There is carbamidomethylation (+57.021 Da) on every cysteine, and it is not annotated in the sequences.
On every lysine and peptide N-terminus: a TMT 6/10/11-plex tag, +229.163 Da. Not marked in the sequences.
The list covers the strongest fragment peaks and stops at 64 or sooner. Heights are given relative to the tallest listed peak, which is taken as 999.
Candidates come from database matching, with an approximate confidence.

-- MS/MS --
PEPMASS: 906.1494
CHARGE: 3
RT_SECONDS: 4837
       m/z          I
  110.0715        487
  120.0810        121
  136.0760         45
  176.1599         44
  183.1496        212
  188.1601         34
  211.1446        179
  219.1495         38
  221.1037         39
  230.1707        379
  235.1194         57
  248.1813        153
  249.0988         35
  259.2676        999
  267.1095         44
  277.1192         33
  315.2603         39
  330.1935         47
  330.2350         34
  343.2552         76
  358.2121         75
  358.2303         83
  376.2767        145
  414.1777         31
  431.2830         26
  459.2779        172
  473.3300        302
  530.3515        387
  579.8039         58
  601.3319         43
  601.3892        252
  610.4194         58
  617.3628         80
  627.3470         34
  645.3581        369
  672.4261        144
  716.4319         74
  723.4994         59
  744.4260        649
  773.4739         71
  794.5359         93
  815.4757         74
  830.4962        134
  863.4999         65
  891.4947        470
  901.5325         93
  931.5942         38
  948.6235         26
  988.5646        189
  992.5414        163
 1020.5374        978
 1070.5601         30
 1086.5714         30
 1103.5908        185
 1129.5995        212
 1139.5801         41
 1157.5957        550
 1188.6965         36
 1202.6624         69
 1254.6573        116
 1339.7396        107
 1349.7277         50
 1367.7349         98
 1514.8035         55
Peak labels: 1020.5374 -> b6; 744.4260 -> b4; 1157.5957 -> b7; 110.0715 -> imm(H); 891.4947 -> b5; 530.3515 -> y3; 230.1707 -> tag ion; 645.3581 -> b3; 473.3300 -> y2; 601.3892 -> y4; 1129.5995 -> y19^2; 183.1496 -> internal PI-CO; 988.5646 -> y9; 1103.5908 -> y10; 211.1446 -> internal PI; 459.2779 -> b2; 992.5414 -> a6; 376.2767 -> y1; 672.4261 -> y5; 830.4962 -> y7; 120.0810 -> imm(F); 1254.6573 -> b8; 1339.7396 -> a9; 1367.7349 -> b9; 901.5325 -> y8; 358.2303 -> b1; 617.3628 -> a3; 358.2121 -> internal PIF; 716.4319 -> a4; 773.4739 -> y6; 1202.6624 -> y11; 863.4999 -> a5; 235.1194 -> internal HP; 1514.8035 -> b10; 1349.7277 -> y12; 267.1095 -> internal EH; 1139.5801 -> b7-H2O; 249.0988 -> internal EH-H2O; 627.3470 -> b3-H2O; 330.2350 -> a1; 277.1192 -> internal FE; 414.1777 -> internal FEH; 1086.5714 -> y10-NH3; 431.2830 -> a2
Best match: QTWVFEHPIFVN[+0.9840]SAGTAAGPK
Certainty: 0.99
Also possible: none close
Modifications: deamidation on N12 | Monoisotopic mass: 2715.4426 Da | Error: -6.0 ppm | Intensity explained: 80% | Bond coverage: 20 of 20 | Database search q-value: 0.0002 | Source protein: Stage V sporulation protein AD (spoVAD, P40869) | Neutral mass: 2715.426 Da

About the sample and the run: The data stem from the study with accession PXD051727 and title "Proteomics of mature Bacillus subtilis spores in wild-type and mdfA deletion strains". Origin (species): Bacillus subtilis PY79. Proteolysis was carried out with trypsin. Spectra from Orbitrap Fusion.